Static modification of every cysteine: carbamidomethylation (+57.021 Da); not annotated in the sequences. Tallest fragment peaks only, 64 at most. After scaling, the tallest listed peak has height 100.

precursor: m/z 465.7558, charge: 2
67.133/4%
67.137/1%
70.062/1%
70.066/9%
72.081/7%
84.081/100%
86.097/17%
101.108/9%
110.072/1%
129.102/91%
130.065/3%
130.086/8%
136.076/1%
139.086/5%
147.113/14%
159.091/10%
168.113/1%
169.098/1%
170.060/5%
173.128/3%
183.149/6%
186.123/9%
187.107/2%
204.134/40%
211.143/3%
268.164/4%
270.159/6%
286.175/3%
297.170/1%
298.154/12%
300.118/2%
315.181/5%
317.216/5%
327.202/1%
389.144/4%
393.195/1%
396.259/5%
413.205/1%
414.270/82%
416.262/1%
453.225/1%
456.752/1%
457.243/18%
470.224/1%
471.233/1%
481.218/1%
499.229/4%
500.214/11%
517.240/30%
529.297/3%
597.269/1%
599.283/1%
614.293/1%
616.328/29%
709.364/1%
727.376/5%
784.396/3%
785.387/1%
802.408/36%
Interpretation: KWSDPLGK, high
Mods: none
Formula: C43H67N11O12
Theoretical neutral mass: 929.4971 Da
Precursor error: -0.0 ppm
Bond coverage: 7 of 7
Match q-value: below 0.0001
Taxon: Nezara viridula
Precursor neutral mass: 929.497 Da
Labelled peaks: y_1 = 147.113, y_2 = 204.134, y_3 = 317.216, y_4 = 414.270, y_5 = 529.297, y_6 = 616.328, y_7 = 802.408, b_2 = 315.181, b_4 = 517.240, b_5 = 614.293, b_6 = 727.376, b_7 = 784.396, y_1-H2O = 129.102, y_1-NH3 = 130.086, y_2-H2O = 186.123, y_2-NH3 = 187.107, y_4-H2O = 396.259, y_7-NH3 = 785.387, y_7-NH3²⁺ = 393.195, b_2-H2O = 297.170, b_2-NH3 = 298.154, b_4-H2O = 499.229, b_4-NH3 = 500.214, b_5-NH3 = 597.269, b_6-H2O = 709.364, a_1 = 101.108, precursor-H2O²⁺ = 456.752, precursor-NH3²⁺ = 457.243, int(PL-CO) = 183.149, int(PL) = 211.143, int(PLG) = 268.164, int(SDP) = 300.118, int(WSD) = 389.144, int(SDPL) = 413.205, Imm-P = 70.066, Imm-K-NH3 = 84.081, Imm-L/I = 86.097, Imm-W = 159.091

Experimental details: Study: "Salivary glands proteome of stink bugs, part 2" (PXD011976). This one is from Nezara viridula. Recorded for this sample: material: salivary glands; sex and stage: mature female; extract: soluble protein extract, trypsin digest. Peptides were produced with trypsin as the protease. Instrument for these spectra: Q Exactive Plus.